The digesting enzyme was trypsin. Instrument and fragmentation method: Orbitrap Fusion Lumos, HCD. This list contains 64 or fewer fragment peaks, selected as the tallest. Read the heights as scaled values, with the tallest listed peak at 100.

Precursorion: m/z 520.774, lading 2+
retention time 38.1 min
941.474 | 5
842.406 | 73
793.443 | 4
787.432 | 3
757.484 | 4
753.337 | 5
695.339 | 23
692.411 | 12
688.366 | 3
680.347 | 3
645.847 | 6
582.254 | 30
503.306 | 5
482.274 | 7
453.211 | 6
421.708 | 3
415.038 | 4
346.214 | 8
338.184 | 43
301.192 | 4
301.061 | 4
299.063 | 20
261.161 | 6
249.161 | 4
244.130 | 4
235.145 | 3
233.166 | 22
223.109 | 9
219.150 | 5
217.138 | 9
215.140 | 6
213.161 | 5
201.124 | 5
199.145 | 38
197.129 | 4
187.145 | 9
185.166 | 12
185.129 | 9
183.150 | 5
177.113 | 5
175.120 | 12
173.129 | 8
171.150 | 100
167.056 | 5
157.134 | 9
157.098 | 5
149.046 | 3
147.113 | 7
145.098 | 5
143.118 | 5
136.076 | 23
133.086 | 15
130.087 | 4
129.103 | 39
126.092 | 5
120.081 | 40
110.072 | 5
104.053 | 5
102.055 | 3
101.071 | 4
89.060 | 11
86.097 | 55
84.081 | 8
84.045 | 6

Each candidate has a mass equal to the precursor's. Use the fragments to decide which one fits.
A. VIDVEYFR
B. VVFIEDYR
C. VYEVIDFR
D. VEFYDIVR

B = VVFIEDYR. b and y ions matched: 3 for A, 10 for B, 2 for C and 2 for D.

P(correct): 99%
Fragment ions: 84.045 immonium E-H2O, 86.097 immonium L/I, 102.055 immonium E, 120.081 immonium F, 136.076 immonium Y, 171.150 a2, 175.120 y1, 199.145 b2, 233.166 internal-FI-CO, 261.161 internal-FI, 338.184 y2, 346.214 b3, 421.708 y6++, 453.211 y3, 582.254 y4, 695.339 y5, 842.406 y6, 941.474 y7